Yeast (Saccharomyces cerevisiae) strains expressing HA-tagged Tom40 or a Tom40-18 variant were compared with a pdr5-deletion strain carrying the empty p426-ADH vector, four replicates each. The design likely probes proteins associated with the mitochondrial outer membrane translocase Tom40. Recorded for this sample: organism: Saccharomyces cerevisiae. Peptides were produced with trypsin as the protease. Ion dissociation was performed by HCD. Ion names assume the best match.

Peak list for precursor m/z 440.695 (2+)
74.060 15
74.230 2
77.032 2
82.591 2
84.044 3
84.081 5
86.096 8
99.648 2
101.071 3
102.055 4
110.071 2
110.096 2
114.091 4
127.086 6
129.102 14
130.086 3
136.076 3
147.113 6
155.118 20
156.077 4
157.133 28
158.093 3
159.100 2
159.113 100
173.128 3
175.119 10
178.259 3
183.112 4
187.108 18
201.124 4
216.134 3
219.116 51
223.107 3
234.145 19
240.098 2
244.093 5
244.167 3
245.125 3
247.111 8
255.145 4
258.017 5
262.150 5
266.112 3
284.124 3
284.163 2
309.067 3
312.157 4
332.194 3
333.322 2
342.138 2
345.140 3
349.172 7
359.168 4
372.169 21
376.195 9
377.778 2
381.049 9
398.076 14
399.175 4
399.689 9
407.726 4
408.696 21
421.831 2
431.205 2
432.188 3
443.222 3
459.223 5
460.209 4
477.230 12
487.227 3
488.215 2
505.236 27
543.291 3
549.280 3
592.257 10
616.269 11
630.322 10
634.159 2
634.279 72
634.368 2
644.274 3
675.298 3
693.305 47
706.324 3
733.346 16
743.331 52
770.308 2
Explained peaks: y5 (634.279) | a2 (219.116) | y4 (505.236) | precursor-CH4SO^2+ (408.696) | y6 (733.346) | y5-H2O (616.269) | y1 (175.119) | y3 (376.195) | b2 (247.111) | y2 (262.150) | E immonium (102.055) | b2-CH4SO (183.112) | y3-NH3 (359.168) | b3-CH4SO (312.157) | y4-H2O (487.227) | y2-NH3 (245.125) | y1-NH3 (158.093) | E-H2O immonium (84.044)
Rank 1: M[Oxidation]VEENSR
Estimated confidence: firm, 99%
Could also be: none close
Modified residues: oxidation on M1
Chemical formula: C33H57N11O15S
Matched intensity: 31%
Bond coverage: 6 of 6
Measured neutral mass: 879.375 Da
Order not shown by the fragments: none